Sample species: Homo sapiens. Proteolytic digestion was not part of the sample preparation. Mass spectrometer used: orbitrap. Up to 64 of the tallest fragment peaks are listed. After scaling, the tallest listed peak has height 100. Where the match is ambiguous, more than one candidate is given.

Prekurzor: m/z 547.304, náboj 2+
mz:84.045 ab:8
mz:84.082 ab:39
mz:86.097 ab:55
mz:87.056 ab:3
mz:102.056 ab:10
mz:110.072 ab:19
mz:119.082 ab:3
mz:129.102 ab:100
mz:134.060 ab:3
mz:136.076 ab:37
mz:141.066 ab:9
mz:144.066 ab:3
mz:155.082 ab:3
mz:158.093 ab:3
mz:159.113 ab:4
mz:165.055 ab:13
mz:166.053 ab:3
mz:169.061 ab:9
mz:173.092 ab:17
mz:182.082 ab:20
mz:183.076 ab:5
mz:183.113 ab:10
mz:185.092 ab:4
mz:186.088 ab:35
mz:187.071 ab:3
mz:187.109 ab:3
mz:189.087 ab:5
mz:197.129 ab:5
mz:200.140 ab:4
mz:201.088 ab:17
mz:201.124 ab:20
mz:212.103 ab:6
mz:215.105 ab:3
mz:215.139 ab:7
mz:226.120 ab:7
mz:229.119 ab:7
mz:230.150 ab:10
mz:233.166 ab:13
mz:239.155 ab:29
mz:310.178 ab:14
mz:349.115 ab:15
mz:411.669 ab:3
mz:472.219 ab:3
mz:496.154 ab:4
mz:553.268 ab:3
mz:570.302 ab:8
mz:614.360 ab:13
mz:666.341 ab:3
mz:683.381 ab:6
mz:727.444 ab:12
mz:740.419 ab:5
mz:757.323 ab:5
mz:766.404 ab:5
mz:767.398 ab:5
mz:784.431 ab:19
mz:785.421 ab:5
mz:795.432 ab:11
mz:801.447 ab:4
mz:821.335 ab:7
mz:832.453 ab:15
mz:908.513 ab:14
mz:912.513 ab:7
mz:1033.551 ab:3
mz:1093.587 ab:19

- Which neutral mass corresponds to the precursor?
  It comes to 1092.593 Da, via (m/z − 1.00728) × 2.

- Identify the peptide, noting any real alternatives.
  ANIDRITKY, confident

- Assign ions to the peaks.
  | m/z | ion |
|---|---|
| 86.097 | imm. L/I |
| 84.082 | imm. K-NH3 |
| 136.076 | imm. Y |
| 186.088 | b(2) |
| 182.082 | y(1) |
| 784.431 | b(7) |
| 908.513 | y(7) |
| 310.178 | y(2) |
| 795.432 | y(6) |
| 169.061 | b(2)-NH3 |
| 570.302 | b(5) |
| 912.513 | b(8) |
| 683.381 | b(6) |
| 767.398 | b(7)-NH3 |
| 553.268 | b(5)-NH3 |
| 158.093 | a(2) |
| 87.056 | imm. N |